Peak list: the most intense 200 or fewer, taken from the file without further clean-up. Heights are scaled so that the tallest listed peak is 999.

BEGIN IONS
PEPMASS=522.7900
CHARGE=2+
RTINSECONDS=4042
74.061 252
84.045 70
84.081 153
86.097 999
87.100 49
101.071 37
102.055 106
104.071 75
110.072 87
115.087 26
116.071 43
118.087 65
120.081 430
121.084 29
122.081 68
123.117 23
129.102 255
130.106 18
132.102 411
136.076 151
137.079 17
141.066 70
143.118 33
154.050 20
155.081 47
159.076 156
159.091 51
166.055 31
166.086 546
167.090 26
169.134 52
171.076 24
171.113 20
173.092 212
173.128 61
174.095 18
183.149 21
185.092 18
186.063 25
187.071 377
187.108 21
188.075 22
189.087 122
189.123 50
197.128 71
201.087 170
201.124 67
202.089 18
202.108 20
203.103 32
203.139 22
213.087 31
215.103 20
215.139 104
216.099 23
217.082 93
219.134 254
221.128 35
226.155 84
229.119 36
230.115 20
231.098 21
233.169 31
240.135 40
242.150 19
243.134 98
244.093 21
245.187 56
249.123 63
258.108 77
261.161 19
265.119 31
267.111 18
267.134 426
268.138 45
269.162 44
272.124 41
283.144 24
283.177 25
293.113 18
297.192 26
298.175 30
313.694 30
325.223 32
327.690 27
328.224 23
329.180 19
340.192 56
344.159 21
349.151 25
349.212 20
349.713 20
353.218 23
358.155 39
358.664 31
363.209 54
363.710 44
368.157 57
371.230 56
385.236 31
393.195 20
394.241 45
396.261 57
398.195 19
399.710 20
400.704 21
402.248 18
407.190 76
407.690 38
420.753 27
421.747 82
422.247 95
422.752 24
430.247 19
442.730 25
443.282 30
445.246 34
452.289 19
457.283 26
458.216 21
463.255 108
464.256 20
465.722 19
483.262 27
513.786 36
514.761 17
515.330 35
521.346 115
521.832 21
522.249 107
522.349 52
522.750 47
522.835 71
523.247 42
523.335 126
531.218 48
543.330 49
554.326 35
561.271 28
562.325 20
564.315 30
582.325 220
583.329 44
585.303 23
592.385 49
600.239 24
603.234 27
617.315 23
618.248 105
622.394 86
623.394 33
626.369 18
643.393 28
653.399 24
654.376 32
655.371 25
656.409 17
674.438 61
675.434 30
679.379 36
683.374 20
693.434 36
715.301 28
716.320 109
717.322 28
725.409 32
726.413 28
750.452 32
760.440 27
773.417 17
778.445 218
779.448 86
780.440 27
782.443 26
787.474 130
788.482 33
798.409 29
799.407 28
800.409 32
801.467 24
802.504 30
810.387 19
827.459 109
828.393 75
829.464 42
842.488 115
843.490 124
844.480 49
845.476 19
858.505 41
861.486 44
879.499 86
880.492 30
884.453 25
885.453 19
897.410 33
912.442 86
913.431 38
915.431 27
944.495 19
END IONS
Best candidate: GEAPKVPVTF (confidence 99%)
Mods: none
Elemental formula: C49H77N11O14
Monoisotopic mass: 1043.5651 Da
Intensity explained: 36%
Order not shown by the fragments: G1-E2, P4-K5
Peak assignments:
166.086	y_1
267.134	y_2
463.255	y_4
562.325	y_5
787.474	y_7
394.241	y_7^2
858.505	y_8
187.071	b_2
258.108	b_3
483.262	b_5
582.325	b_6
679.379	b_7
340.192	b_7^2
778.445	b_8
879.499	b_9
249.123	y_2-H2O
445.246	y_4-H2O
385.236	y_7-H2O^2
420.753	y_8-H2O^2
564.315	b_6-H2O
760.440	b_8-H2O
861.486	b_9-H2O
159.076	a_2
230.115	a_3
554.326	a_6
750.452	a_8
513.786	parent-H2O^2
297.192	int(APK)
298.175	int(PVT)
325.223	int(PKV)
396.261	int(APKV)
521.346	int(PKVPV)
622.394	int(PKVPVT)
74.061	imm(T)
84.045	imm(E-H2O)
84.081	imm(K-NH3)
102.055	imm(E)
120.081	imm(F)
121.084	imm(F) isotope
167.090	y_1 isotope
188.075	b_2 isotope
268.138	y_2 isotope
464.256	y_4 isotope
522.349	int(PKVPV) isotope
583.329	b_6 isotope
623.394	int(PKVPVT) isotope
779.448	b_8 isotope
788.482	y_7 isotope
Probable co-eluting peptide: TEHYSPLSL (2+), giving y_1 132.102, y_2 219.134, b_2 231.098, b_3 368.157, b_4 531.218, b_5 618.248, b_6 715.301, b_7 828.393

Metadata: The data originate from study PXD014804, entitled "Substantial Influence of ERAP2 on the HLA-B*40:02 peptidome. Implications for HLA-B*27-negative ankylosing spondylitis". Derived from Homo sapiens. The study asks how the aminopeptidase ERAP2 shapes the peptide repertoire presented by HLA-B*40:02, an MHC class I allele linked to ankylosing spondylitis. HLA-B*40:02-bound peptides from wild-type and CRISPR ERAP2-knockout C1R-B*40:02 transfectant cells were compared by label-free quantitative LC-MS/MS, with three independent preparations per cell line. Conditions of this sample: strain: HMy2.C1R transfected with HLA-B*40:02; material: B lymphoblastoid cells; extract: HLA class I-bound peptides (W6/32 immunoaffinity, acid elution). Sample preparation did not include digestion with a protease. Instrument: Q Exactive, HCD.